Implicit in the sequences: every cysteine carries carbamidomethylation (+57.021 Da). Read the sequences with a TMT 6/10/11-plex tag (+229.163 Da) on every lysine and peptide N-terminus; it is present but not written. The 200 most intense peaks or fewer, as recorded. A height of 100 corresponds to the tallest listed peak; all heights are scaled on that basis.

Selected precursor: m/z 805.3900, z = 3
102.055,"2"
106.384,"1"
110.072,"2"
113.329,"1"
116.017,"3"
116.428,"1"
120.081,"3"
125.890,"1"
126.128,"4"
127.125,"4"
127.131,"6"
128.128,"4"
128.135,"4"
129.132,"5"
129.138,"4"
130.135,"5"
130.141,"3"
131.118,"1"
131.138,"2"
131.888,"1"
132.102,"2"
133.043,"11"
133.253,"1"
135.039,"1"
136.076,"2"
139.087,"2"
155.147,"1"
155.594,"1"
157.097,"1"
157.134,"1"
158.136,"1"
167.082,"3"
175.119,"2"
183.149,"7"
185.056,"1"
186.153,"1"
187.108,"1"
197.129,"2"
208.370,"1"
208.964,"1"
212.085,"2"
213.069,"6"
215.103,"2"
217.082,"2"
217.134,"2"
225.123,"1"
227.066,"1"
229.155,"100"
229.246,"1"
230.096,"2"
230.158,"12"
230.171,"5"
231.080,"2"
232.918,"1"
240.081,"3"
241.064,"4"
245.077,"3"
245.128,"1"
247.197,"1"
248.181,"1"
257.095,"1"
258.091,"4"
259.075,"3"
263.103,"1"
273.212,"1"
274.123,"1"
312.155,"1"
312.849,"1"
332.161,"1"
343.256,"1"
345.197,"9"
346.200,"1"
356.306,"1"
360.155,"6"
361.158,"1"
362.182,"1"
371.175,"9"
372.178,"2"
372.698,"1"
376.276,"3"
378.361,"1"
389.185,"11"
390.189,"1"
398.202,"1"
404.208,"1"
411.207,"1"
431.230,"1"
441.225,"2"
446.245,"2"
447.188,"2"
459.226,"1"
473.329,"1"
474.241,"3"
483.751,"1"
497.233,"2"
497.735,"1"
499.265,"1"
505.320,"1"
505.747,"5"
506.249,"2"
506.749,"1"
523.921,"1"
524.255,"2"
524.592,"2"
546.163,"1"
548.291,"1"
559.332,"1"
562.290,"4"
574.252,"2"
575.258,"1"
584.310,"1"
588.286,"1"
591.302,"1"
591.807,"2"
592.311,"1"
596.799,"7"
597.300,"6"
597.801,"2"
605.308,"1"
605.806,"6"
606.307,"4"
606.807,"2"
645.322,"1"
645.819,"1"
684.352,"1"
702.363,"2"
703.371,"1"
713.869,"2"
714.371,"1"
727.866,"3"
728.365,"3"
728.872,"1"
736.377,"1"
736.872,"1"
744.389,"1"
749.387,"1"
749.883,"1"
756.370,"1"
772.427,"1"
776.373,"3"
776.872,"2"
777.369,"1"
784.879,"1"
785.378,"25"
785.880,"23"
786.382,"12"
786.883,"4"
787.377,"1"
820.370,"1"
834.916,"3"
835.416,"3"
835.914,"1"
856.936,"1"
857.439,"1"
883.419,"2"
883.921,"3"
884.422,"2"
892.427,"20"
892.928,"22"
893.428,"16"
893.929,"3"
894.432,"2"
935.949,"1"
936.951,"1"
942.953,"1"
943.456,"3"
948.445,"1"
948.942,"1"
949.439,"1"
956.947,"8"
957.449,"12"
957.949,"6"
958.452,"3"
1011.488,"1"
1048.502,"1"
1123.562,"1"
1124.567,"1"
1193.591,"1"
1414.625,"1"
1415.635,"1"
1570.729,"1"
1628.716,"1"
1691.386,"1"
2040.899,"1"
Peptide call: DEGGRHEISPFDVDEICPI (99%)
Modifications: only the fixed ones; Monoisotopic mass: 2413.1423 Da; Cleavages seen: 16 of 18; Species: Mus musculus; Order taken from the database: P10-F11
Matched peaks:
* 132.102 = y1
* 229.155 = y2
* 389.185 = y3
* 345.197 = b1
* 474.241 = b2
* 588.286 = b4
* 744.389 = b5
* 372.698 = b5++
* 441.225 = b6++
* 505.747 = b7++
* 1123.562 = b8
* 562.290 = b8++
* 605.806 = b9++
* 727.866 = b11++
* 785.378 = b12++
* 834.916 = b13++
* 892.427 = b14++
* 956.947 = b15++
* 371.175 = y3-H2O
* 497.233 = b7-NH3++
* 596.799 = b9-H2O++
* 645.322 = b10-H2O++
* 776.373 = b12-H2O++
* 883.419 = b14-H2O++
* 883.921 = b14-NH3++
* 446.245 = a2
* 187.108 = internal DV-CO
* 215.103 = internal DV
* 217.082 = internal DE-CO
* 217.134 = internal PF-CO
* 227.066 = internal DE-H2O
* 230.096 = internal CP-CO
* 245.077 = internal DE
* 245.128 = internal PF
* 258.091 = internal CP
* 263.103 = internal FD
* 274.123 = internal IC
* 332.161 = internal SPF
* 360.155 = internal PFD
* 447.188 = internal SPFD
* 459.226 = internal PFDV
* 574.252 = internal PFDVD
* 102.055 = immonium E
* 110.072 = immonium H
* 120.081 = immonium F
* 133.043 = immonium C(cam)
* 230.171 = cleaved tag
* 126.128 = tag reporter
* 127.125 = tag reporter
* 127.131 = tag reporter
* 128.128 = tag reporter
* 128.135 = tag reporter
* 129.132 = tag reporter
* 129.138 = tag reporter
* 130.135 = tag reporter
* 130.141 = tag reporter
* 131.138 = tag reporter
* 230.158 = y2 iso1
* 346.200 = b1 iso1
* 361.158 = internal PFD iso1
* 372.178 = y3-H2O iso1
* 390.189 = y3 iso1
* 497.735 = b7-NH3++ iso1
* 506.249 = b7++ iso1
* 506.749 = b7++ iso2
* 575.258 = internal PFDVD iso1
* 597.300 = b9-H2O++ iso1
* 597.801 = b9-H2O++ iso2
* 606.307 = b9++ iso1
* 606.807 = b9++ iso2
* 645.819 = b10-H2O++ iso1
* 728.365 = b11++ iso1
* 728.872 = b11++ iso2
* 776.872 = b12-H2O++ iso1
* 777.369 = b12-H2O++ iso2
* 785.880 = b12++ iso1
* 786.382 = b12++ iso2
* 786.883 = b12++ iso3
* 835.416 = b13++ iso1
* 835.914 = b13++ iso2
* 884.422 = b14-NH3++ iso1
* 892.928 = b14++ iso1
* 893.428 = b14++ iso2
* 893.929 = b14++ iso3
* 957.449 = b15++ iso1
* 957.949 = b15++ iso2
* 958.452 = b15++ iso3
* 1124.567 = b8 iso1

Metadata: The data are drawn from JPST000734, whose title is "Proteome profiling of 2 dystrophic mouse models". Organism: Mus musculus. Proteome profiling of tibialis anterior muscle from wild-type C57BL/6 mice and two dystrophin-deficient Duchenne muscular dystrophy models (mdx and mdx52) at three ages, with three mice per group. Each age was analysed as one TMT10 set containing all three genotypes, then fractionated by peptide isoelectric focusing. Experimental condition: strain: C57BL/6 background; material: tibialis anterior muscle; health: mixed: healthy and Duchenne muscular dystrophy models; time: 80 weeks of age; multiplexed genotypes: wild type, mdx, mdx52 (3 mice each); fraction: IEF fraction 13. Cleavage enzyme: trypsin. Instrument: Q Exactive, HCD.